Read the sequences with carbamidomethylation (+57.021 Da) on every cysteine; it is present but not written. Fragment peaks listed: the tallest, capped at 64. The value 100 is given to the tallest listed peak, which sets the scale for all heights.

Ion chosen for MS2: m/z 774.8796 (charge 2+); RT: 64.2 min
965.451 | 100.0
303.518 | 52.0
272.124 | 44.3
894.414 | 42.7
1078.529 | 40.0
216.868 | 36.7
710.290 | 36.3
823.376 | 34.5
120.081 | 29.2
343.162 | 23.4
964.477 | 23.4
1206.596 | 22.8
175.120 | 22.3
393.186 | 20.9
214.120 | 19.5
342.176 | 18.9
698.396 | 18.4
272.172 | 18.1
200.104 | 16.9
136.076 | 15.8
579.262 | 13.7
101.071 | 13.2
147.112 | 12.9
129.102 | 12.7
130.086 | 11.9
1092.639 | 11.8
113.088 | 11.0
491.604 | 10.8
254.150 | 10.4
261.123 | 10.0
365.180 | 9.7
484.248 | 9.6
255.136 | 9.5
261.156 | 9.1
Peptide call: DGVAQIAAIMADW[Dioxidation]R, very likely
Modified residues: dioxidation on W13; Bonds covered: 10 of 13; Observed mass: 1547.745 Da; Stretches of unproven order: D1-V3, A11-D12
Annotated peaks: [(175.120, "y1"), (393.186, "y2"), (579.262, "y4"), (710.290, "y5"), (823.376, "y6"), (894.414, "y7"), (965.451, "y8"), (1078.529, "y9"), (1206.596, "y10"), (272.124, "b3"), (343.162, "b4"), (200.104, "internal AQ"), (101.071, "imm. Q")]

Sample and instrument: Derived from Cohnella sp. Conditions of this sample: strain: 56 VKM B-36720; genome: JAZDQE000000000; material: culture supernatant (secretome); extract: in-gel tryptic digest. Protease used: trypsin. The measurements used Q Exactive HF as the mass spectrometer and HCD for fragmentation.